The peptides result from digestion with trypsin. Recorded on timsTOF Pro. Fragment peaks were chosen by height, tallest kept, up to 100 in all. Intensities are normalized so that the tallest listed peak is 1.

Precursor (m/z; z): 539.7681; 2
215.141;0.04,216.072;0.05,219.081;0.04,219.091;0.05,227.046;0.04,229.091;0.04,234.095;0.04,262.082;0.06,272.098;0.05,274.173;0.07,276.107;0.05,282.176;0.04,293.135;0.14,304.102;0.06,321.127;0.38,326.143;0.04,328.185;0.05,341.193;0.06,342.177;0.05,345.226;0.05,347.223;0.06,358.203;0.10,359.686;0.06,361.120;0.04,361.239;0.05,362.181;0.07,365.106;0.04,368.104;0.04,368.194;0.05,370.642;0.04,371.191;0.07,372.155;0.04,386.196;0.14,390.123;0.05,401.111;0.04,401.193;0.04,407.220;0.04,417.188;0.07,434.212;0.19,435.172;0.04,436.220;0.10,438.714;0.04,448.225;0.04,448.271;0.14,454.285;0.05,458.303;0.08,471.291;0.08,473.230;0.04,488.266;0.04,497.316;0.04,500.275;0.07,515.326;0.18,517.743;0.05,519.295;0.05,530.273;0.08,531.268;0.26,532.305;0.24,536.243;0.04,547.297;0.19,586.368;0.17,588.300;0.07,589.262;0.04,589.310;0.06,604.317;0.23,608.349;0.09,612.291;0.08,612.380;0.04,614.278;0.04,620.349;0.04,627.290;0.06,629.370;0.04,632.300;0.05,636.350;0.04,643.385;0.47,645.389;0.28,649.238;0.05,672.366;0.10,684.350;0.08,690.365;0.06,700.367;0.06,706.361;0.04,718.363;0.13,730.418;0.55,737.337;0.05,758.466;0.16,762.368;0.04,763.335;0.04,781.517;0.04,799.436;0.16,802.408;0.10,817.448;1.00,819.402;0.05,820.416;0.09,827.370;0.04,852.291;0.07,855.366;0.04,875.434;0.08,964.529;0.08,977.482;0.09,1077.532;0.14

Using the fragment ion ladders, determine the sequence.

The 2+ precursor at m/z 539.7681 corresponds to a neutral mass of 1077.522 Da.

y ions: C-terminus first, starting mass water plus a proton (19.018):
y(n) 345.226: +326.208 = residues left unassigned
y(n) 458.303: +113.077 = L/I
y(n) 515.326: +57.023 = G
y(n) 586.368: +71.042 = A
y(n) 643.385: +57.017 = G
y(n) 730.418: +87.033 = S
y(n) 817.448: +87.030 = S
y(n) 977.482: +160.034 = C(+57.02)
End of the y ladder to MH+: 101.05 = T

Reading, N- to C-terminus: TC(cam)SSGAGL(326.208 Da) (unresolved stretches are given as masses). Read L as L or I.

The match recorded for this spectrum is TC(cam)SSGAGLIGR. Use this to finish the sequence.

The gap of 326.208 is IGR, calculated 326.207.
Whole peptide: calculated 1077.524 Da, measured 1077.522.

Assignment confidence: 99%
Fragment ions: [(234.095, "a2"), (262.082, "b2"), (321.127, "a3"), (345.226, "y3"), (458.303, "y4"), (515.326, "y5"), (586.368, "y6"), (643.385, "y7"), (730.418, "y8"), (799.436, "y9-H2O"), (817.448, "y9"), (977.482, "y10")]